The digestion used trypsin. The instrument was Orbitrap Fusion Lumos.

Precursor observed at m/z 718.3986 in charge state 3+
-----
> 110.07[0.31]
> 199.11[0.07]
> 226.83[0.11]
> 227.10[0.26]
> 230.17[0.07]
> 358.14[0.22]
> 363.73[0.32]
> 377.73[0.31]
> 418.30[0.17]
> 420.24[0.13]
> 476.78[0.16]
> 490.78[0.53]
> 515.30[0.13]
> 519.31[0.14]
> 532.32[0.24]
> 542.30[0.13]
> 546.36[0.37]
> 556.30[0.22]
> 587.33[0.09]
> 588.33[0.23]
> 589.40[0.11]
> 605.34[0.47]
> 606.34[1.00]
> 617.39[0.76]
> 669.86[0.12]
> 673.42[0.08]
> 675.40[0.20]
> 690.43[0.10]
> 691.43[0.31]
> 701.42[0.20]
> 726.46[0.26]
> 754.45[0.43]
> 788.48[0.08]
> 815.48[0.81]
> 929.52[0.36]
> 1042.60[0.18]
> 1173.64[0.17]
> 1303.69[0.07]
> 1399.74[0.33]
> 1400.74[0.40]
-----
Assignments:
* 532.32 = y4
* 815.48 = y7
* 929.52 = y8
* 1042.60 = y9
* 1173.64 = y10
* 587.33 = y10²⁺
* 1399.74 = y12
* 418.30 = b1
* 546.36 = b2
* 617.39 = b3
* 754.45 = b4
* 377.73 = b4²⁺
* 490.78 = b6²⁺
* 556.30 = b7²⁺
* 669.86 = b9²⁺
* 515.30 = y4-NH3
* 589.40 = a3
* 726.46 = a4
* 199.11 = int(PE-CO)
* 227.10 = int(PE)
* 358.14 = int(PEM)
* 110.07 = imm. H
* 1400.74 = y12 isotope
Best hit: (tmtpro)-LQAHPEMLNPSVPLFR, 99%
Modified residues: a TMTpro tag on the N-terminus | Formula: C92[13C]7H158N24[15N]2O25S | Calculated monoisotopic mass: 2152.1788 Da | Precursor mass error: -2.2 ppm | Explained intensity: 64% | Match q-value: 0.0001 | Measured neutral mass: 2152.174 Da | Residues whose order the peaks leave open: P5-E6, P10-V12, P13-R16